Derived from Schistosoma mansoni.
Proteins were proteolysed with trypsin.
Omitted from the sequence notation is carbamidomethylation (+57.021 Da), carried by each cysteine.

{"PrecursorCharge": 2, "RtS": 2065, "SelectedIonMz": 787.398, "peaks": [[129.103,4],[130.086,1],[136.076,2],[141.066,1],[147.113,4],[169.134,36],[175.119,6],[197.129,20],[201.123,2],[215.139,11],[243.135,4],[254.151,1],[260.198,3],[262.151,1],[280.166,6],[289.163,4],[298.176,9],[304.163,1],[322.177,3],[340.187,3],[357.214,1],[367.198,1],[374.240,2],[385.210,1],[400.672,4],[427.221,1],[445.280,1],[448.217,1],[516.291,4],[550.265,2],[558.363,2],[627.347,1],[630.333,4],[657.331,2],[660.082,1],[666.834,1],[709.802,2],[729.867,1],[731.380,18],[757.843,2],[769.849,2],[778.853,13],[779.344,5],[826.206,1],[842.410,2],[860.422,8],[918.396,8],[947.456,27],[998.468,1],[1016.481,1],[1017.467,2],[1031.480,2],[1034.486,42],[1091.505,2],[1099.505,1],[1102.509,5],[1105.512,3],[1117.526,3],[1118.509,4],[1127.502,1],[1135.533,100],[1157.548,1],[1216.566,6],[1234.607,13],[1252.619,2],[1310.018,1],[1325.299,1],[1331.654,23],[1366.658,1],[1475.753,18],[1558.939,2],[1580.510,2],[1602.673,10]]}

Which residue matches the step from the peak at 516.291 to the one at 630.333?
The two peaks differ by 114.042; this matches asparagine (N), residue mass 114.043.

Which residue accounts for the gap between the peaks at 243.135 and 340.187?
That is a gap of 97.052, so it matches proline (P) (residue mass 97.053).

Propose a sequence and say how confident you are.
ELPVTSSETNNINR
Conf.: 99%

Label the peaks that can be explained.
169.134 is int. PV-CO; 175.119 is y1+; 197.129 is int. PV; 201.123 is int. VT; 215.139 is a2+; 243.135 is b2+; 280.166 is int. PVT-H2O; 289.163 is y2+; 298.176 is int. PVT; 322.177 is b3-H2O+; 340.187 is b3+; 385.210 is int. PVTS; 516.291 is y4+; 630.333 is y5+; 657.331 is y12-H2O++; 731.380 is y6+; 842.410 is y7-H2O+; 860.422 is y7+; 947.456 is y8+; 1016.481 is y9-H2O+; 1017.467 is y9-NH3+; 1034.486 is y9+; 1117.526 is y10-H2O+; 1118.509 is y10-NH3+; 1135.533 is y10+; 1234.607 is y11+; 1331.654 is y12+

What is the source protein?
Putative smap1 (A0A3Q0KNL1), residues 181 to 194; number of other genes with the same peptide: 1.

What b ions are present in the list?
b2 and b3.